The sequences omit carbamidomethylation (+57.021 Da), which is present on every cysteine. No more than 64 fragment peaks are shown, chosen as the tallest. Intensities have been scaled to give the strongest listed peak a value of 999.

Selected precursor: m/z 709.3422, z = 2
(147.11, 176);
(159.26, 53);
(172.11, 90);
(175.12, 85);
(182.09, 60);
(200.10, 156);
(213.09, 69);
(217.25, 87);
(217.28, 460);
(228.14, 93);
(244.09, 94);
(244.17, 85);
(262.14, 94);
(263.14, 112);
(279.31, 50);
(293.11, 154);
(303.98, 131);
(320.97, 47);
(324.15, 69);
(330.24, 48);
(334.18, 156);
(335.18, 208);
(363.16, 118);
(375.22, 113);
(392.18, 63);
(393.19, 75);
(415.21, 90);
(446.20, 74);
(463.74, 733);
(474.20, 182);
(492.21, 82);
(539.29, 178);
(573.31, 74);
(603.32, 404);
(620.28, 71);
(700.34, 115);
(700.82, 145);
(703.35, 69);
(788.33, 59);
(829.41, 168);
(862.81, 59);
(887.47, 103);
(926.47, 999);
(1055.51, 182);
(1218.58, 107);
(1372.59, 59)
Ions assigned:
175.12	y1 +R
603.32	y5
829.41	y7 +PE
415.21	y7++
926.47	y8 +P
463.74	y8++
1055.51	y9 +E
1218.58	y10 +Y
200.10	b2 +QA
363.16	b3 +Y
492.21	b4 +E
182.09	b2-H2O
474.20	b4-H2O
172.11	a2
700.34	parent-H2O++
700.82	parent-NH3++
293.11	internal YE
What it could be:
1. QAYEPPEPPAYR (0.99)
Molecular formula: C65H92N16O20
Calculated monoisotopic mass: 1416.6674 Da
Error: +1.7 ppm
Share of listed intensity explained: 56%
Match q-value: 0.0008
From protein: Thyroid receptor-interacting protein 6 (TRIP6, Q3SX26)
Protein's organism: Bos taurus

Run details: Species sampled: Bos taurus. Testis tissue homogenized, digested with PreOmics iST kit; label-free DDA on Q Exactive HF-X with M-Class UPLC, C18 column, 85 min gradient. Recorded for this sample: material: testes parenchyma. The proteins underwent trypsin digestion. Spectra were acquired by HCD fragmentation.